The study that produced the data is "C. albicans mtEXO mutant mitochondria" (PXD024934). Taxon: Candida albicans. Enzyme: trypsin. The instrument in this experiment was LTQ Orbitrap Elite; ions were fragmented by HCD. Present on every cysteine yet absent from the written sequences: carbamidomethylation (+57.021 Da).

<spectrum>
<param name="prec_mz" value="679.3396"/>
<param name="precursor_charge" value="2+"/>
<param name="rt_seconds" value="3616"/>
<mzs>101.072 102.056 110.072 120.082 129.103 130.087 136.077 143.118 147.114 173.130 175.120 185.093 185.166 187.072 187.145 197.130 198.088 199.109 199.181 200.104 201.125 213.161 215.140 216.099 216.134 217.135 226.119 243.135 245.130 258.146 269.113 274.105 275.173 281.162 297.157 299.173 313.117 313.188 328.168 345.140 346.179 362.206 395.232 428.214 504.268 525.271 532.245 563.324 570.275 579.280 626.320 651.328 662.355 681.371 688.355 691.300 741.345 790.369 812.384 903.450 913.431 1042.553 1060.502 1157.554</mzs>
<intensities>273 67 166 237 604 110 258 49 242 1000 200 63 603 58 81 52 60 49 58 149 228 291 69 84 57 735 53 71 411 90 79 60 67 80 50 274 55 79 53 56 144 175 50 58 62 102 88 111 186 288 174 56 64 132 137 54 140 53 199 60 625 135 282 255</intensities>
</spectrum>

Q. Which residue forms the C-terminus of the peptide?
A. K, that is, lysine.

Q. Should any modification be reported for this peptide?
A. Modifications to report: none.

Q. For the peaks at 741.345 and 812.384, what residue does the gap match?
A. The spacing of 71.039 matches alanine (A), whose residue mass is 71.037.

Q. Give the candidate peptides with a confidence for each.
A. TVPFTADTYSQK [99%]

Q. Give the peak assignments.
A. 101.072 (imm(Q)), 120.082 (imm(F)), 129.103 (y1-H2O), 130.087 (y1-NH3), 136.077 (imm(Y)), 147.114 (y1), 173.130 (a2), 187.072 (internal AD), 197.130 (internal VP), 198.088 (internal SQ-H2O), 201.125 (b2), 216.099 (internal SQ), 217.135 (internal PF-CO), 245.130 (internal PF), 258.146 (y2-NH3), 275.173 (y2), 328.168 (internal PFT-H2O), 346.179 (internal PFT), 362.206 (y3), 525.271 (y4), 532.245 (internal PFTAD), 570.275 (y10-H2O(2+)), 579.280 (y10(2+)), 626.320 (y5), 741.345 (y6), 812.384 (y7), 913.431 (y8), 1060.502 (y9), 1157.554 (y10)

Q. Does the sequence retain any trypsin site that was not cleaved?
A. None were missed.

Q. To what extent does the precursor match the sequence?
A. Calculated m/z: 679.3353; error: +6.3 ppm.

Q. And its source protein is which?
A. D-2-hydroxyglutarate dehydrogenase, mitochondrial (AIP2, A0A1D8PJK5), residues 37 to 48.